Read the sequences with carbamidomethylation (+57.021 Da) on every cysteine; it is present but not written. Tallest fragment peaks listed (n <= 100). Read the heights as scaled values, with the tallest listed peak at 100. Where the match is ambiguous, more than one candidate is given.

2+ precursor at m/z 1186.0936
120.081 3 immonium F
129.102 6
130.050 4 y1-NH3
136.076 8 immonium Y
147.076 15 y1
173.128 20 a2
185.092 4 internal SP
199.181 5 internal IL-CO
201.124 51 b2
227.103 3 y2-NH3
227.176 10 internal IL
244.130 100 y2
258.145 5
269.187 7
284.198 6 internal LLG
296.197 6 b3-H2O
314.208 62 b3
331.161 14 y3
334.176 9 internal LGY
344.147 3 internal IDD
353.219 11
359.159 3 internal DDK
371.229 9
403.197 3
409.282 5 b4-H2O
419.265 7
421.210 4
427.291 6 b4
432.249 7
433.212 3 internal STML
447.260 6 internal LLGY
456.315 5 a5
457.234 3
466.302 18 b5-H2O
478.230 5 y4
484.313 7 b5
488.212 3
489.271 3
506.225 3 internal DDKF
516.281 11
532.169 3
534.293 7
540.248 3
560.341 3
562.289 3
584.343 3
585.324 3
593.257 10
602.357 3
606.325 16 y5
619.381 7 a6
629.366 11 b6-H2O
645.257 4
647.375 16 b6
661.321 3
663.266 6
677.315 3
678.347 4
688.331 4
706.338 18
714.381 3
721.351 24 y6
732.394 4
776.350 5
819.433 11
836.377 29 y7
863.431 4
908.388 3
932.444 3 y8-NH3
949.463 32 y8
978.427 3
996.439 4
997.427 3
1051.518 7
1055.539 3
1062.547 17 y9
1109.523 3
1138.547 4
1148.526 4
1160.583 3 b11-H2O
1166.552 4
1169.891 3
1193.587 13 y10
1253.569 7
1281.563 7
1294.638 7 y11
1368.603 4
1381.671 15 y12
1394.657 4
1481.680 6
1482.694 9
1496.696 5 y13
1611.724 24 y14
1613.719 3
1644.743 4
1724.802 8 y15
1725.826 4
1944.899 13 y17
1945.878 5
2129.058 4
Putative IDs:
  SILLGYIDDSTMLLDDKFSPQ [near certain]
Formula: C106H167N23O36S
Calculated monoisotopic mass: 2370.1665 Da
Precursor mass error: +2.6 ppm
Bond coverage: 19 of 20
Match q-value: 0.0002
Cleavage: one end was not made by the enzyme

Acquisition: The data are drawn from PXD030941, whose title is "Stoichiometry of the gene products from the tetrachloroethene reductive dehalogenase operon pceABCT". Digested with trypsin. The peptides were measured on Orbitrap Exploris 480.